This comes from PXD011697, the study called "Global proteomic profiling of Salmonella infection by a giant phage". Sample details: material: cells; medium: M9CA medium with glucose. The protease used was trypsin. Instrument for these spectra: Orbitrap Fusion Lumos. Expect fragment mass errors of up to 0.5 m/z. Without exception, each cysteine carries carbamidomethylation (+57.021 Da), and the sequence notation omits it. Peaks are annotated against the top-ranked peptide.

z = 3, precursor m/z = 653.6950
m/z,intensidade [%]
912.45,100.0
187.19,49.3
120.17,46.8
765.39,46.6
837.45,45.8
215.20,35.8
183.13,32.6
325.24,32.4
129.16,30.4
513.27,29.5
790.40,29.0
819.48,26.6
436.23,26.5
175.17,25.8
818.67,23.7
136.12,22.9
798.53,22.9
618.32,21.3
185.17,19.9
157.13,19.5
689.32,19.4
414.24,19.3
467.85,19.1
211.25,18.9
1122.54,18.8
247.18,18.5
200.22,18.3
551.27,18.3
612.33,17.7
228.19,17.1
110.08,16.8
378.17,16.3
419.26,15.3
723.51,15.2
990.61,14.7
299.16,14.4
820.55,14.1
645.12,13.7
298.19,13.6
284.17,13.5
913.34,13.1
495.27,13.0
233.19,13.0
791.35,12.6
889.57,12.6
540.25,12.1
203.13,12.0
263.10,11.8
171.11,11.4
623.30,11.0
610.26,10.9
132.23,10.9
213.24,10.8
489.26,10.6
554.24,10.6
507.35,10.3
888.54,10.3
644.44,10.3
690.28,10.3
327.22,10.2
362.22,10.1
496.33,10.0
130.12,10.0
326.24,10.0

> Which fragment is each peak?
175.17 (y1 +R) | 436.23 (y3 +FN) | 551.27 (y4 +D) | 765.39 (y6 +IT) | 912.45 (y7 +F) | 1122.54 (y9 +PL) | 215.20 (b2 +TL) | 414.24 (b4 +AQ) | 610.26 (b6 +VP) | 723.51 (b7 +I) | 467.85 (b9^2 +NP) | 157.13 (y1-18) | 495.27 (b5-18) | 819.48 (b8-18) | 187.19 (a2) | 419.26 (b8^2 or y3-17) | 513.27 (b5 or y8^2) | 837.45 (b8 or y14^2) | 120.17 (immonium F) | 820.55 (b8-18 iso1) | 913.34 (y7 iso1)

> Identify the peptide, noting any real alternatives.
TLAQVPINPLFITDFNR [secure, 99%]

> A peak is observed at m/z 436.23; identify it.
For m/z 436.23, the assignment is y3: the last 3 residues (FNR), charge 1+.

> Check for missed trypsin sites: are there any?
No site was missed.

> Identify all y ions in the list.
y1, y3, y4, y6, y7 and y9.